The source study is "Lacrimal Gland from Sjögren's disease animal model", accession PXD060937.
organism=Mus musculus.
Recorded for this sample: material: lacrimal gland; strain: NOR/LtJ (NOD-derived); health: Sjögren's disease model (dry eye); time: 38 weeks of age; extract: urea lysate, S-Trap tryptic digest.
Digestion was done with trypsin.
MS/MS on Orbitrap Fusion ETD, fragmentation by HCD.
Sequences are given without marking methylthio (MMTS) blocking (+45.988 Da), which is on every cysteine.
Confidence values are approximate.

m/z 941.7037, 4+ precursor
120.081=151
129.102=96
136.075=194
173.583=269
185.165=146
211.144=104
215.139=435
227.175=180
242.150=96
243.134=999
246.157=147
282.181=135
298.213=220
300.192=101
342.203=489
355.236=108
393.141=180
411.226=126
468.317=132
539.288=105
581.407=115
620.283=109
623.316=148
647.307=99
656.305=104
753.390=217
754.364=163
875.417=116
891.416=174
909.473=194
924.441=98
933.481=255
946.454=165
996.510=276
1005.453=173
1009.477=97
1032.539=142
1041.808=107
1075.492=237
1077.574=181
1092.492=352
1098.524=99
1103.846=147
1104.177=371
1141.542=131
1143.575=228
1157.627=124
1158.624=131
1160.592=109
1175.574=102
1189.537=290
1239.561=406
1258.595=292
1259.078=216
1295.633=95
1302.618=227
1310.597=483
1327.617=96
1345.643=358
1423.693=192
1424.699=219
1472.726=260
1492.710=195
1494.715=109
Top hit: LEVISVLQNDHPMGGNTYTAEALAFSNHMFTEAR
Match probability: 0.90
Elemental formula: C164H251N45O53S2
Monoisotopic mass: 3762.7770 Da
Precursor error: +2.3 ppm
Share of listed intensity explained: 47%
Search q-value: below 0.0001
Protein: VWFA domain-containing protein (Col6a6, B9EK79)
Position in protein: 869-902
Observed mass: 3762.786 Da
Order not shown by the fragments: L1-E2, S5-V6, L7-E21, F30-E32, A33-R34
Annotated peaks: y2+ 246.157 | y5+ 623.316 | y6+ 754.364 | y7+ 891.416 | y8+ 1005.453 | y9+ 1092.492 | y10+ 1239.561 | y10++ 620.283 | y11+ 1310.597 | y12+ 1423.693 | y13+ 1494.715 | y28+++ 1041.808 | y30+++ 1103.846 | y31+++ 1141.542 | b2+ 243.134 | b3+ 342.203 | a2+ 215.139 | LQ internal 242.150 | VIS-H2O internal 282.181 | VIS internal 300.192 | immonium F 120.081 | immonium Y 136.075 | y30+++ 13C 1104.177 | y12+ 13C 1424.699